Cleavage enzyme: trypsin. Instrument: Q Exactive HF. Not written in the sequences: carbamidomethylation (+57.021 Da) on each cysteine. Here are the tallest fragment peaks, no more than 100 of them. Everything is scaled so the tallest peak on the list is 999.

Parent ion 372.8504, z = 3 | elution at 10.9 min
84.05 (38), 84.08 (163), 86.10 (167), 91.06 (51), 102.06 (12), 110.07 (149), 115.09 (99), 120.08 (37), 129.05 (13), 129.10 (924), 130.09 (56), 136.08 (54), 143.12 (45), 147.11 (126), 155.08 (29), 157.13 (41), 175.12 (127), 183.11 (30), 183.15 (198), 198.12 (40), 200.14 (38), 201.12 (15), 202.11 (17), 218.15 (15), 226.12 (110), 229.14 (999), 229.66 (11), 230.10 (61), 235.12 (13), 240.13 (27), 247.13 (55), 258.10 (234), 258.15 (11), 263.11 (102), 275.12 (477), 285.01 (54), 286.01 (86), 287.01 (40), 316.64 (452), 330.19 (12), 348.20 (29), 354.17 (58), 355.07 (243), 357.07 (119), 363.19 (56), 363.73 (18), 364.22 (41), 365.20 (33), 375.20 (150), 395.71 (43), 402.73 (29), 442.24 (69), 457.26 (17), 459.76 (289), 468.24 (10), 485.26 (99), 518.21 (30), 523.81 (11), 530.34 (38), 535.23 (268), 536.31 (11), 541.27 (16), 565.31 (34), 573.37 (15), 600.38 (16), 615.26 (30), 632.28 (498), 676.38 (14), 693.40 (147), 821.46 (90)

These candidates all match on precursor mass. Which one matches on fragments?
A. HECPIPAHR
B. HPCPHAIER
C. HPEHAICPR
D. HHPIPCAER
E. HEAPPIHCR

Choice D, HHPIPCAER. b and y ion matches: 1 for A, 2 for B, 2 for C, 7 for D and 1 for E.

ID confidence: 99%
Annotated peaks: [(84.05, "Imm-E-H2O"), (86.10, "Imm-L/I"), (102.06, "Imm-E"), (110.07, "Imm-H"), (175.12, "y1+"), (247.13, "a2+"), (275.12, "b2+"), (316.64, "y5++"), (348.20, "internal HPI"), (354.17, "b3-H2O+"), (375.20, "y3+"), (457.26, "a4+"), (485.26, "b4+"), (518.21, "y4-NH3+"), (535.23, "y4+"), (615.26, "y5-NH3+"), (632.28, "y5+")]